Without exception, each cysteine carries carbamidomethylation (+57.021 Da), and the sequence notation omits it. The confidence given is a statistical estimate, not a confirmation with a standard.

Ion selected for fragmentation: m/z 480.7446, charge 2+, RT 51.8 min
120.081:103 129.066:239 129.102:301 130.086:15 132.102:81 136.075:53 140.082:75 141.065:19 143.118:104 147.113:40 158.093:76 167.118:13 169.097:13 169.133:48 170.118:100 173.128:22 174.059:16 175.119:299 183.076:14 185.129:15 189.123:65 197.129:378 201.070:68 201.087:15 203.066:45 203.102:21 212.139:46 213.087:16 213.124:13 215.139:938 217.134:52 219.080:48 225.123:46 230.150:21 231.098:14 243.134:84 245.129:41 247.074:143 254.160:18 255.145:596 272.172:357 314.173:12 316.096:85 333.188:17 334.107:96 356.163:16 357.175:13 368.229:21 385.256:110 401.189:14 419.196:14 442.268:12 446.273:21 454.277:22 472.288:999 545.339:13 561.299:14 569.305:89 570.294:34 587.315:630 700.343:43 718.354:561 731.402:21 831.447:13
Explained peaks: 175.119 = y(1) +R; 272.172 = y(2) +P; 385.256 = y(3) +L; 472.288 = y(4) +S; 587.315 = y(5) +D; 718.354 = y(6) +M; 831.447 = y(7) +I; 243.134 = b(2) +EI; 158.093 = y(1)-NH3; 254.160 = y(2)-H2O; 255.145 = y(2)-NH3; 368.229 = y(3)-NH3; 454.277 = y(4)-H2O; 569.305 = y(5)-H2O; 570.294 = y(5)-NH3; 700.343 = y(6)-H2O; 225.123 = b(2)-H2O; 356.163 = b(3)-H2O; 215.139 = a(2); 203.066 = internal-DS; 219.080 = internal-MD-CO; 247.074 = internal-MD; 316.096 = internal-MDS-H2O; 334.107 = internal-MDS
Interpretation: EIMDSLPR
Estimated confidence: high, 99%
Modifications: none
Elemental formula: C40H69N11O14S
Matched intensity: 71%
Backbone bonds with an ion: 7 of 7
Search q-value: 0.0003
Organism: Treponema denticola
Measured neutral mass: 959.475 Da

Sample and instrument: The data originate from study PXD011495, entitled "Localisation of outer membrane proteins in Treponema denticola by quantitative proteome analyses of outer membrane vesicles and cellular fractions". Species sampled: Treponema denticola ATCC 35405. The sample: strain: ATCC 35405. Digestion enzyme: trypsin. Instrument | Q Exactive.